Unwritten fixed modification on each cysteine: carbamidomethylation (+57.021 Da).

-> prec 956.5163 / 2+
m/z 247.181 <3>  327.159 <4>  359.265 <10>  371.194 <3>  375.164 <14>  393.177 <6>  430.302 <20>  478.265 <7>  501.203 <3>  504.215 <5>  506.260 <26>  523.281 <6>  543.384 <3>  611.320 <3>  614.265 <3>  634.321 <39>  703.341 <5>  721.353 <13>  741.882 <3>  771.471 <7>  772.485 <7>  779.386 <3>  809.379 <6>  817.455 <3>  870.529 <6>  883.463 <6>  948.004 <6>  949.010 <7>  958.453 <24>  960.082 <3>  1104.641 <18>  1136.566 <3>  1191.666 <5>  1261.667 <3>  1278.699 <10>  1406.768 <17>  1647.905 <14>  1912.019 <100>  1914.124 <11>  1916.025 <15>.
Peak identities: y3 +LVK = 359.27, y4 +A = 430.30, y5 +I = 543.38, y7 +NN = 771.47, y8 +V = 870.53, y10 +FS = 1104.64, y11 +S = 1191.67, y12 +S = 1278.70, y13 +Q = 1406.77, y15 +QL = 1647.91, b3 +YTQ = 393.18, b4 +L = 506.26, b5 +Q = 634.32, b6 +S = 721.35, y12-NH3 = 1261.67, b3-H2O = 375.16, b6-H2O = 703.34, a4 = 478.27, prec-NH3^2+ = 948.00, prec = 1912.02
Best match: YTQLQSSFSVNNIALVK (confidence 0.99)
Modifications: none
Calculated monoisotopic mass: 1911.0102 Da
Intensity explained: 73%
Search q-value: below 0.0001
Source protein: DNA gyrase subunit A (gyrA, A5FGR8)
Taxon: Flavobacterium johnsoniae
Neutral mass: 1911.018 Da
Stretches of unproven order: Y1-T2, F8-S9, L15-K17

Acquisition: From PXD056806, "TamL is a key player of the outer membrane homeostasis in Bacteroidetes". Sample species: Flavobacterium johnsoniae. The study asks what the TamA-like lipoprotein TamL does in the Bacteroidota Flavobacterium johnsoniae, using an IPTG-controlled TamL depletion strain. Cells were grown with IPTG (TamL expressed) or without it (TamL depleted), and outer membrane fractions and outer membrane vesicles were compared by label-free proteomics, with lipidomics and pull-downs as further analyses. Sample details: medium: CYE medium. Proteolysis: trypsin. Spectra were acquired on timsTOF Pro.